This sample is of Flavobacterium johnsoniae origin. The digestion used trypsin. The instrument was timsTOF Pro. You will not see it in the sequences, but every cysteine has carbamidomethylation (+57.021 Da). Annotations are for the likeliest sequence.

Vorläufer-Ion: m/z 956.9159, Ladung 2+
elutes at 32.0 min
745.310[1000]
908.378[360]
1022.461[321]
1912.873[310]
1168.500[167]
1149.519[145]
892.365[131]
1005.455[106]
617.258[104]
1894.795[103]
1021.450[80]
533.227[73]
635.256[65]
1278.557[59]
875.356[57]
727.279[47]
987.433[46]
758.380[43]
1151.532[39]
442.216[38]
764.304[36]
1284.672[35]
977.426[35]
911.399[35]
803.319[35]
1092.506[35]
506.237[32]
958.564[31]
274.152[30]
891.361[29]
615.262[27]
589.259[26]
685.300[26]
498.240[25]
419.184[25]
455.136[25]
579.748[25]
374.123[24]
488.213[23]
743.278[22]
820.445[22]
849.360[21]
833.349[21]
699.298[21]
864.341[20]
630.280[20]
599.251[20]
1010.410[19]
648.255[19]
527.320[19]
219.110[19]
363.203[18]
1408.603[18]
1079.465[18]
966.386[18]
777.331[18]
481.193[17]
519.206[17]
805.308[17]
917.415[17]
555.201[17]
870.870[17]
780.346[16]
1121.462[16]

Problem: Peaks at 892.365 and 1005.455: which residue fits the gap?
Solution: A gap of 113.090 fits leucine or isoleucine (L/I), residue mass 113.084.

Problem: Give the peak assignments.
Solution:
- y3, 419.184
- y4, 533.227
- y5, 648.255
- y6, 745.310
- y7, 908.378
- y8, 1021.450
- y9, 1092.506
- y10, 1149.519
- y11, 1278.557
- y15 2+, 870.870
- b6, 635.256
- b7, 764.304
- b9, 892.365
- b10, 1005.455
- b11, 1168.500
- y7-NH3, 891.361
- b5-H2O, 488.213
- b6-H2O, 617.258
- b8-H2O, 803.319
- b10-H2O, 987.433
- FA internal, 219.110

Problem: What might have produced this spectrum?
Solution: ATFADEEGALYPDNDER
Estimated confidence: confident

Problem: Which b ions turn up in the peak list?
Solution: b6, b7, b9, b10 and b11.

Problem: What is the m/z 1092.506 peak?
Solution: m/z: 1092.506 | Ion: y9 | Description: the last 9 residues (ALYPDNDER), charge 1+

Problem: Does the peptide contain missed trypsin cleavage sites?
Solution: There are none.